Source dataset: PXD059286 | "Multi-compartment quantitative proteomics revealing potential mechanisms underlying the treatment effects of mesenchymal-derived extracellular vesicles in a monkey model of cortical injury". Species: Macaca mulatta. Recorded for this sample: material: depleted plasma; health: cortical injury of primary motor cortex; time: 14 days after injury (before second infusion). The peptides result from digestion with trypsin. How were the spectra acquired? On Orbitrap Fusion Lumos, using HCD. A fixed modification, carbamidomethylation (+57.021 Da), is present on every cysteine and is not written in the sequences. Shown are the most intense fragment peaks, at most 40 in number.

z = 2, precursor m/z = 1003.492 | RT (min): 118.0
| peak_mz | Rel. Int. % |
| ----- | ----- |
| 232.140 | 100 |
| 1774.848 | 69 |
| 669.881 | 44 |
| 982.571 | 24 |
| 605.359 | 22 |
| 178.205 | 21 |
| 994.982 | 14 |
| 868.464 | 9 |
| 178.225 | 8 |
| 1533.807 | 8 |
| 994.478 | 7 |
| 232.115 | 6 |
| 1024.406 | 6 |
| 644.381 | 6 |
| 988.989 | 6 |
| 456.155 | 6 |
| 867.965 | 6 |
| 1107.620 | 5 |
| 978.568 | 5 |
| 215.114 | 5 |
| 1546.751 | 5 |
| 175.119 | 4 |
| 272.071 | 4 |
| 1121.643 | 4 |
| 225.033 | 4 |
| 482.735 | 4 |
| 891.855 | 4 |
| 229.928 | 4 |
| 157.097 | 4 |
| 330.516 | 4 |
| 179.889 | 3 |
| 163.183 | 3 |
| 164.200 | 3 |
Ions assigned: {"175.12": "y1 +R", "232.14": "y2 +G", "644.38": "y6", "982.57": "y9 +PLQ", "605.36": "y11 2+ +AR", "669.88": "y12 2+ +E", "867.97": "y16 2+", "272.07": "b2 +CQ(-17.03)", "456.16": "b4 +PS", "1024.41": "b9", "1546.75": "b14", "1774.85": "b16 +LD", "215.11": "y2-NH3", "1121.64": "y10-NH3", "1533.81": "y14-NH3", "994.48": "parent-H2O 2+", "994.98": "parent-NH3 2+", "868.46": "y16 2+ 13C"}
ID: CQ(-17.03)PSPDEARPLQALLDGR
Conf.: good
Modified residues: ammonia loss on Q2
Species: Macaca mulatta
Observed mass: 2004.969 Da